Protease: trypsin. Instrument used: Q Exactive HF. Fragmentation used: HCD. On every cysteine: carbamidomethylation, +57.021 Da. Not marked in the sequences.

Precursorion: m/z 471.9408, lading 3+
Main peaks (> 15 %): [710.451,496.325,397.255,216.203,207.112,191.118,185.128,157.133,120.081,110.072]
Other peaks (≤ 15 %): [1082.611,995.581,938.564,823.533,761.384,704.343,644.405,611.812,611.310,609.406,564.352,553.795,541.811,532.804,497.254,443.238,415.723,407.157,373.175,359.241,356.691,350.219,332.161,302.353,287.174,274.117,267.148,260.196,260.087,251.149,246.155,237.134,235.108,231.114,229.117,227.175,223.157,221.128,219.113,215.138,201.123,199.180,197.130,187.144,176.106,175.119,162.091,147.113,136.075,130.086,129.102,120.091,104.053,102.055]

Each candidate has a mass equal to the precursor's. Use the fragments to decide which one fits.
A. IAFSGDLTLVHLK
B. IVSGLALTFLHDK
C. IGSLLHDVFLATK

The peptide is IAFSGDLTLVHLK (A). Looking at matched b and y ions, we get 12 for A, 1 for B and 1 for C.

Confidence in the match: 99%
Fragment assignments: 110.072 -> imm(H) | 120.081 -> imm(F) | 129.102 -> y1-H2O | 130.086 -> y1-NH3 | 147.113 -> y1 | 157.133 -> a2 | 185.128 -> b2 | 187.144 -> int. LT-CO | 191.118 -> int. AF-CO | 197.130 -> int. LT-H2O | 201.123 -> int. DL-CO | 207.112 -> int. FS-CO | 215.138 -> int. LT | 219.113 -> int. AF | 229.117 -> int. DL | 235.108 -> int. FS | 237.134 -> int. VH | 251.149 -> int. HL | 260.087 -> int. SGD | 260.196 -> y2 | 350.219 -> int. LVH | 397.255 -> y3 | 407.157 -> int. FSGD | 496.325 -> y4 | 532.804 -> y10-H2O^2+ | 541.811 -> y10^2+ | 609.406 -> y5 | 710.451 -> y6 | 823.533 -> y7 | 938.564 -> y8 | 995.581 -> y9 | 1082.611 -> y10